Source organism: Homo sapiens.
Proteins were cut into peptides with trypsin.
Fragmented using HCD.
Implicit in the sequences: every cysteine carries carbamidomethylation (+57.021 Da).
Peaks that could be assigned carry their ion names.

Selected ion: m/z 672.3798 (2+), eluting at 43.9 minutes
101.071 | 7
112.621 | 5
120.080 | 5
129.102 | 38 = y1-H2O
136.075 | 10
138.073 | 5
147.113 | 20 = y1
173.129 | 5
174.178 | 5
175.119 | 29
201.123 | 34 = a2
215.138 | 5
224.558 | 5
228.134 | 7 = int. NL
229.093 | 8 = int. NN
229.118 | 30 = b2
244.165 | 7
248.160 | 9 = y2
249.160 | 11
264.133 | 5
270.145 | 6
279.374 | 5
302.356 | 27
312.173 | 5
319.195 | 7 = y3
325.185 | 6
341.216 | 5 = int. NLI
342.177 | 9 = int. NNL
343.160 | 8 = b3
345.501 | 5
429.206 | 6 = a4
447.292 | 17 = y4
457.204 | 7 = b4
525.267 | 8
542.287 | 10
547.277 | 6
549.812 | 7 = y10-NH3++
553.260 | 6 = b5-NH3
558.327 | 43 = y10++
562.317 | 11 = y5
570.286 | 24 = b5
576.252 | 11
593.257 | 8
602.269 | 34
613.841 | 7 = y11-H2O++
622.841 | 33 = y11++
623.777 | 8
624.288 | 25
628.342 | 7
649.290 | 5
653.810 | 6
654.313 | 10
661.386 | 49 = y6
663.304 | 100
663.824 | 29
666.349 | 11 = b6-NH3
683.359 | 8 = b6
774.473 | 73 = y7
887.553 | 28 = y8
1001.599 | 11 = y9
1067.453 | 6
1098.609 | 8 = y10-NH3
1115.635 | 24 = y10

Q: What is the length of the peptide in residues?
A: Peptide length = 12 residues.

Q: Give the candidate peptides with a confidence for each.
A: VENNLIVDKATK [99%]

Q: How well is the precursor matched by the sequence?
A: -0.4 ppm, based on a calculated m/z of 672.3801.

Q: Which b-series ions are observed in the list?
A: b2, b3, b4, b5 and b6.

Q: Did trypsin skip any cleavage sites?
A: The enzyme failed to cut after K9, giving a count of 1.

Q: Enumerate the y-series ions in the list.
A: y1, y2, y3, y4, y5, y6, y7, y8, y9, y10 and y11.